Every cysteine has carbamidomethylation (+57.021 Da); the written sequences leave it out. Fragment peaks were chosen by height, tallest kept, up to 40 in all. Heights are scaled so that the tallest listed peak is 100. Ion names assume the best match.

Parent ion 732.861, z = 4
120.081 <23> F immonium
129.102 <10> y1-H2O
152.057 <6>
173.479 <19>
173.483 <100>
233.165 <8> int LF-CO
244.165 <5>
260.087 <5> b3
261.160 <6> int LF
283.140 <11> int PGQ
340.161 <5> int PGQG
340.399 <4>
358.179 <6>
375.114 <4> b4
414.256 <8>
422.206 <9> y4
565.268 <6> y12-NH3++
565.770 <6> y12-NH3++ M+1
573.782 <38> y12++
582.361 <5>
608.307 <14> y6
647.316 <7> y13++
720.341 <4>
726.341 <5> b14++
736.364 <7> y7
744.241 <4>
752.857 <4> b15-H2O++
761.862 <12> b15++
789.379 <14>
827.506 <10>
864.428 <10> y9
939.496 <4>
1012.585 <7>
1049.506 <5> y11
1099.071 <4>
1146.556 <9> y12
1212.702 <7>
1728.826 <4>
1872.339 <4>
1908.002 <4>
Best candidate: SGDDAFANYKPTIAALFPGQGAQSVGM(ox)AK [90%]
Mods: oxidation on M27; Elemental formula: C129H198N34O42S; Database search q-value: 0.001; Protein match: Malonyl-CoA:ACP transacylase (MAT) domain-containing protein (CHLRE_14g621650v5, A0A2K3CY26); Precursor neutral mass: 2927.415 Da

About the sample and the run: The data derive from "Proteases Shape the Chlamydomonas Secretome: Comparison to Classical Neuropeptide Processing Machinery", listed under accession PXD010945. The sample derives from Chlamydomonas reinhardtii. The sample: material: soluble secretome of mating gametes; extract: SDS-PAGE gel slice, tryptic digest. enzyme=trypsin. How were the spectra acquired? On Orbitrap Fusion, using HCD.